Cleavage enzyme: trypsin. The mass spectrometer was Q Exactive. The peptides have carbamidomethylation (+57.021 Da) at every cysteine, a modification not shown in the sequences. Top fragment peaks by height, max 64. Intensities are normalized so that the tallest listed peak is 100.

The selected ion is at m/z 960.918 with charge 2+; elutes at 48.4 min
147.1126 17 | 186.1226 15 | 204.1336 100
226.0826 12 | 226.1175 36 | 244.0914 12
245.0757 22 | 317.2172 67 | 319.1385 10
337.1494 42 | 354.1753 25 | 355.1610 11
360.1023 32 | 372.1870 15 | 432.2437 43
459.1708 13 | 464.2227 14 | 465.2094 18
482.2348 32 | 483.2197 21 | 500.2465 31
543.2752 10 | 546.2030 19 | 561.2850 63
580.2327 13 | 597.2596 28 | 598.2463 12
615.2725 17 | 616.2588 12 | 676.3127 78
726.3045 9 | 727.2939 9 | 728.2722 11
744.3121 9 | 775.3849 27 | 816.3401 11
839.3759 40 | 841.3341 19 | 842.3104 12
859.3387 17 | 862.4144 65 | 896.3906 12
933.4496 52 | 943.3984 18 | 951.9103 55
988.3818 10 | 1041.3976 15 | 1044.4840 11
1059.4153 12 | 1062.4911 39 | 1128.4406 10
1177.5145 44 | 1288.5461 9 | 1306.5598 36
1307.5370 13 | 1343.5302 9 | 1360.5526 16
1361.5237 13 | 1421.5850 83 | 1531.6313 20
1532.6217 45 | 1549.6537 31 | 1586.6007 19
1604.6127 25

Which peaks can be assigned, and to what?
147.1126 y1, 186.1226 y2-H2O, 204.1336 y2, 226.0826 b2-H2O, 244.0914 b2, 245.0757 internal DE, 317.2172 y3, 354.1753 b3-H2O, 355.1610 b3-NH3, 360.1023 internal DED, 372.1870 b3, 432.2437 y4, 459.1708 internal VDED, 482.2348 b4-H2O, 483.2197 b4-NH3, 500.2465 b4, 543.2752 y5-H2O, 561.2850 y5, 597.2596 b5-H2O, 598.2463 b5-NH3, 615.2725 b5, 676.3127 y6, 726.3045 b6-H2O, 727.2939 b6-NH3, 744.3121 b6, 775.3849 y7, 839.3759 y15 2+, 841.3341 b7-H2O, 842.3104 b7-NH3, 859.3387 b7, 862.4144 y8, 896.3906 y16 2+, 933.4496 y9, 951.9103 p-H2O 2+, 988.3818 b8, 1041.3976 b9-H2O, 1044.4840 y10-H2O, 1059.4153 b9, 1062.4911 y10, 1128.4406 b10-H2O, 1177.5145 y11, 1288.5461 y12-H2O, 1306.5598 y12, 1343.5302 b12-NH3, 1360.5526 b12, 1421.5850 y13, 1531.6313 y14-H2O, 1532.6217 y14-NH3, 1549.6537 y14, 1586.6007 b14-H2O, 1604.6127 b14

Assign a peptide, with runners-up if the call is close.
1. ENKQDEDEASVDEDIGK (high)

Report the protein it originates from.
HSP90B (MEDL_30204, A0A8S3S5L7), residues 23 to 39.

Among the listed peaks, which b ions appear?
b2, b3, b4, b5, b6, b7, b8, b9, b12 and b14.